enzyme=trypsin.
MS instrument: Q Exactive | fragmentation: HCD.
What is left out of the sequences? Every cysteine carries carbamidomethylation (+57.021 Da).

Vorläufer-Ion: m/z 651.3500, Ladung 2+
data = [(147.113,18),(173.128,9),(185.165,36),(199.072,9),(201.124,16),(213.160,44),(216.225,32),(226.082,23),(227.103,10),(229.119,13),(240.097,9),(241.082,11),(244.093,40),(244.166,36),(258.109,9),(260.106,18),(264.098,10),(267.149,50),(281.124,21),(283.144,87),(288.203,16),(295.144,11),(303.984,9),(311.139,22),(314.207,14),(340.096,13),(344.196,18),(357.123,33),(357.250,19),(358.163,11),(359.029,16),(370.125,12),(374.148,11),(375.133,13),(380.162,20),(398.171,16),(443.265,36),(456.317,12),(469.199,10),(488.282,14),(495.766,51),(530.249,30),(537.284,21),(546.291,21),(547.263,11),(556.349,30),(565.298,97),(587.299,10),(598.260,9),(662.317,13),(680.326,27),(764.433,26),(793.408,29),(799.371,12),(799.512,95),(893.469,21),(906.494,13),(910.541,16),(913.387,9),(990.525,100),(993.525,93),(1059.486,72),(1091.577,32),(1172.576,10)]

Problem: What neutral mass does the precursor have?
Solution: 1300.685 Da, calculated as (m/z − 1.00728) × 2.

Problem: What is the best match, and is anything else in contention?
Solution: ENMQPFVVLPK
Confidence: 99%

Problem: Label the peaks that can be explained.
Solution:
  147.11 y1
  226.08 b2-H2O
  244.09 b2
  244.17 y2
  357.12 b3-H2O
  357.25 y3
  375.13 b3
  456.32 y4
  799.51 y7
  910.54 y8-NH3
Probably mixed in: FYSLLDPSYAK [z=2] - b2 311.14, b3 398.17, y5 565.30, y6 680.33, y7 793.41, y8 906.49, y9 993.53